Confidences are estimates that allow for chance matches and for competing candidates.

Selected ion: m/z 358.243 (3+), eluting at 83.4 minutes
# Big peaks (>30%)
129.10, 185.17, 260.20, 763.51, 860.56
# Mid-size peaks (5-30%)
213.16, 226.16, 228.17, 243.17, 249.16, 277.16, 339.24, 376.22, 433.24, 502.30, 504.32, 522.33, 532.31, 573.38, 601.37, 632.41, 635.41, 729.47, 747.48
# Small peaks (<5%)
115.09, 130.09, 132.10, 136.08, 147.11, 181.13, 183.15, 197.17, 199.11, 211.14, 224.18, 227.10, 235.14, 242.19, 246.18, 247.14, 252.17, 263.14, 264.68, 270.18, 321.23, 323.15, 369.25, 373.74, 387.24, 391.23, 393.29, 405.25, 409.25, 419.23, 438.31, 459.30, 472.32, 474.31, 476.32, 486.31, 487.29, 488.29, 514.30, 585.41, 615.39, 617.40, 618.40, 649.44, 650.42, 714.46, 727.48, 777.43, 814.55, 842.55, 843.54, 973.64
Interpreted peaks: 132.10: y1 +L; 260.20: y2 +K; 522.33: y4 +YV; 635.41: y5 +L; 763.51: y6 +K; 860.56: y7 +P; 973.64: y8 +L; 213.16: b2 +VL; 438.31: b4 +PK; 714.46: b6 +LY; 242.19: y2-H2O; 243.17: y2-NH3; 504.32: y4-H2O; 373.74: y6-NH3^2; 843.54: y7-NH3; 211.14: b4-NH3^2; 185.17: a2; 339.24: internal LPK; 376.22: internal LYV; 391.23: internal YVK; 405.25: internal KLY; 502.30: internal PKLY; 601.37: internal PKLYV; 729.47: internal PKLYVK; 136.08: imm Y
Possible identities:
  VLPKLYVKL (99%)
Modified residues: none
Share of listed intensity explained: 53%
Cleavages seen: 8 of 8
Order taken from the database: none

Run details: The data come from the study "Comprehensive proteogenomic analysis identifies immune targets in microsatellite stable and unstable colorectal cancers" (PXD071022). The material is from Homo sapiens. Sample conditions: material: primary tumor tissue (large intestine); clinical group: colorectal adenocarcinoma; extract: HLA class I peptides (W6/32 immunoprecipitation). The peptides under study were measured in the absence of a protease digestion step. Data acquired on Orbitrap Ascend.